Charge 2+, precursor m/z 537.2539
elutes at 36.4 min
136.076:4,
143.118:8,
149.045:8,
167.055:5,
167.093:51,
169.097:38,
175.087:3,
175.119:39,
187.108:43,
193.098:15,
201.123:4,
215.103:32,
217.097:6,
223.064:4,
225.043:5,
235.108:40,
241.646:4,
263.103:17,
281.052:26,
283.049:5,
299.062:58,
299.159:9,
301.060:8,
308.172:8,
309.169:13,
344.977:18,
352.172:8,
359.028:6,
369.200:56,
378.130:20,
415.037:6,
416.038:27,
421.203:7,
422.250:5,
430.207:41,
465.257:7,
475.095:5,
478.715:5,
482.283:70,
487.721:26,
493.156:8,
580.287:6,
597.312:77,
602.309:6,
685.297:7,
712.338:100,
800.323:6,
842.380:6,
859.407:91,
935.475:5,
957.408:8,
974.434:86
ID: VDFDDIH(cam)R
How sure: probable
Also possible: none
Mass error: -0.5 ppm
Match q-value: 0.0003
Residues whose order the peaks leave open: none
Peak annotations: y1 at 175.119, y2 at 369.200, y3 at 482.283, y4 at 597.312, y4^2 at 299.159, y5 at 712.338, y6 at 859.407, y6^2 at 430.207, y7 at 974.434, y7^2 at 487.721, b2 at 215.103, y2-NH3 at 352.172, y3-NH3 at 465.257, y4-NH3 at 580.287, y6-NH3 at 842.380, y6-H2O^2 at 421.203, y7-NH3 at 957.408, y7-H2O^2 at 478.715, a2 at 187.108, DF-CO internal at 235.108, DF internal at 263.103, IH(cam) internal at 308.172, DFD internal at 378.130, DFDD internal at 493.156

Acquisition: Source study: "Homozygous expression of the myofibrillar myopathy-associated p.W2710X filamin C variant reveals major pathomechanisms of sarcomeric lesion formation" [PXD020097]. The sample was sourced from Mus musculus. Sample details: material: soleus muscle fiber sarcoplasm, laser-microdissected; extract: tryptic digest. Digestion of the proteins employed trypsin. The spectra were recorded on Q Exactive.